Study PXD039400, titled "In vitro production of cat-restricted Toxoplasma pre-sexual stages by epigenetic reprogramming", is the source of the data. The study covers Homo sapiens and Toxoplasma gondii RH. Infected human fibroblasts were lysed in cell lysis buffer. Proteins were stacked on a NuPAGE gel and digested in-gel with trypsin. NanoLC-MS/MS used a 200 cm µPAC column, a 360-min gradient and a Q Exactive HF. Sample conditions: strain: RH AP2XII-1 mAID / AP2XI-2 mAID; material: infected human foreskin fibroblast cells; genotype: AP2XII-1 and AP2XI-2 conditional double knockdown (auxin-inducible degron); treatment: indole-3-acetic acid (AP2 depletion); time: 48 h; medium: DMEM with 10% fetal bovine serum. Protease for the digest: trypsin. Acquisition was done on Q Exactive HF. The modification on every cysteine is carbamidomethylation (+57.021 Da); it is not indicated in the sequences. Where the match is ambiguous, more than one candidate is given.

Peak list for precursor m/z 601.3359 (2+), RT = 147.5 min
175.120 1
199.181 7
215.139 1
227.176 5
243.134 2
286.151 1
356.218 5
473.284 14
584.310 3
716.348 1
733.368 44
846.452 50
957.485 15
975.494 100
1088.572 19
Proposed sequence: LLELMEGIQR
Confidence: 99%
Modifications: none
Formula: C52H92N14O16S
Bonds covered: 6 of 9
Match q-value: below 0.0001
Neutral mass: 1200.657 Da
Assignments: 175.12 is y1, 199.18 is a2, 215.14 is internal LE-CO, 227.18 is b2, 243.13 is internal LE, 286.15 is y2-NH3, 356.22 is b3, 473.28 is y4, 733.37 is y6, 846.45 is y7, 957.49 is y8-H2O, 975.49 is y8, 1088.57 is y9